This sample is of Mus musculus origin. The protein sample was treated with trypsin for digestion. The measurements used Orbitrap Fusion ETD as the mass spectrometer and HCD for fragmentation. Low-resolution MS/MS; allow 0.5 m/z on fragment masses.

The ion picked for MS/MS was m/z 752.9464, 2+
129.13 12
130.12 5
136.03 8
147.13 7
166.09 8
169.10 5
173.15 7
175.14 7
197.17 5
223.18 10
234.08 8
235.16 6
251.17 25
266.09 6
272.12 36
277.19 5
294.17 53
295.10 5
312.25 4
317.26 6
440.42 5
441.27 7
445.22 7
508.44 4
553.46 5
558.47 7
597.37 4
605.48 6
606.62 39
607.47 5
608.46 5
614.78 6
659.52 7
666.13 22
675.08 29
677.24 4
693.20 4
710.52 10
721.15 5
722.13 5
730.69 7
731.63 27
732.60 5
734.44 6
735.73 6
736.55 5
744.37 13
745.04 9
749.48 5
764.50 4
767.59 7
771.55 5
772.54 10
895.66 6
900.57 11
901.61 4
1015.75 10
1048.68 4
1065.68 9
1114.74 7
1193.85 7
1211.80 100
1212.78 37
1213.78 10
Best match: (carb)-IHPVDKLTIQGLK, 75%; other, 25%
Measured neutral mass: 1503.878 Da
Identified fragments:
m/z 1211.80: y11
m/z 294.17: b2
m/z 606.62: y11^2+
m/z 1212.78: y11 isotope
m/z 675.08: y12^2+
m/z 666.13: y12-H2O^2+
m/z 129.13: a1 or y1-H2O
m/z 900.57: y8
m/z 772.54: y7
m/z 1015.75: y9
m/z 147.13: y1
m/z 659.52: y6
m/z 1114.74: y10
m/z 558.47: y5
m/z 1193.85: y11-H2O
m/z 445.22: y4
m/z 317.26: y3
m/z 605.48: b5
m/z 277.19: b2-NH3
m/z 508.44: y9^2+
m/z 901.61: y8 isotope